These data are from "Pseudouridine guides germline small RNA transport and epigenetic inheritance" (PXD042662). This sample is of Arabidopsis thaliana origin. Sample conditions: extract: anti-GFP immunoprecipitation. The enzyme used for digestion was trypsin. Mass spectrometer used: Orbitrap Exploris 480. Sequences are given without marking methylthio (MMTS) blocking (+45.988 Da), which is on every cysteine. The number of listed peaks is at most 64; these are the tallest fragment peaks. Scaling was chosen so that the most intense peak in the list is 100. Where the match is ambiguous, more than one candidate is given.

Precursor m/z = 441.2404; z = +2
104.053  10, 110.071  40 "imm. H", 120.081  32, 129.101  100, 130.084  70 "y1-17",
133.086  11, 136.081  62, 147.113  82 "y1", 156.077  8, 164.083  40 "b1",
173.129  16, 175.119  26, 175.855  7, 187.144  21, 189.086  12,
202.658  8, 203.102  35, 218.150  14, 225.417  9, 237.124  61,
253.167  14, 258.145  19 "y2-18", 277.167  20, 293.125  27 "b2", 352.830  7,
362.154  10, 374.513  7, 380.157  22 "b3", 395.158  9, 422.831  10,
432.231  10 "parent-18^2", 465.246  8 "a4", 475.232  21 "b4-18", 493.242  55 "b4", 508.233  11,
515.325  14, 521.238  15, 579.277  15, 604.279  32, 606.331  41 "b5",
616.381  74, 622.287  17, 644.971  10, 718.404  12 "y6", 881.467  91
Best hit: [Delta:H(2)C(2)]-HESLLEK, 0.90
Calculated monoisotopic mass: 880.4654 Da
Precursor error: +0.9 ppm
Share of listed intensity explained: 36%
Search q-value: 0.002
Source protein: Dehydrin ERD14 (ERD14, P42763)
Position in protein: 67-73
Taxon: Arabidopsis thaliana
Neutral mass: 880.466 Da